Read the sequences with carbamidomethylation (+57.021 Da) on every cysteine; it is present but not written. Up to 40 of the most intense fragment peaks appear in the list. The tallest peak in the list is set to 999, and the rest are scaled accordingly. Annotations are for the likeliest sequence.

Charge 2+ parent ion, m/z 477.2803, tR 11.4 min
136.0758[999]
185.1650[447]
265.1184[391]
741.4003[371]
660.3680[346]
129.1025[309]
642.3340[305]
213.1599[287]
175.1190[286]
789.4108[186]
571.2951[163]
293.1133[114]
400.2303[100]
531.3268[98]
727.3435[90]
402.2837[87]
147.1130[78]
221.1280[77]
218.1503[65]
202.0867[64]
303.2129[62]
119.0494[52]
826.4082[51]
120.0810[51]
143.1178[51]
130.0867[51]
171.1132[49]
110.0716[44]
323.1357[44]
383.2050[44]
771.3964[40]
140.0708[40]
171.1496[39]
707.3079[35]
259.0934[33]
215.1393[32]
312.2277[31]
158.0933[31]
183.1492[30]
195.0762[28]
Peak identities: 175.1190 [y1 +R]; 400.2303 [y4 +PAG]; 571.2951 [y6 +GN]; 642.3340 [y7 +A]; 741.4003 [y8 +V]; 213.1599 [b2 +LV]; 312.2277 [b3 +V]; 158.0933 [y1-NH3]; 383.2050 [y4-NH3]; 185.1650 [a2]
Top hit: LVVAGNPAGR [high]
PTMs: none
Formula: C41H72N14O12
Calculated monoisotopic mass: 952.5454 Da
Precursor mass error: +0.7 ppm
Explained intensity: 36%
Bonds covered: 5 of 9
Observed mass: 952.546 Da
Stretches of unproven order: L1-V2, G5-N6, P7-G9

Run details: Digestion enzyme: trypsin. For these measurements the instrument was Q Exactive.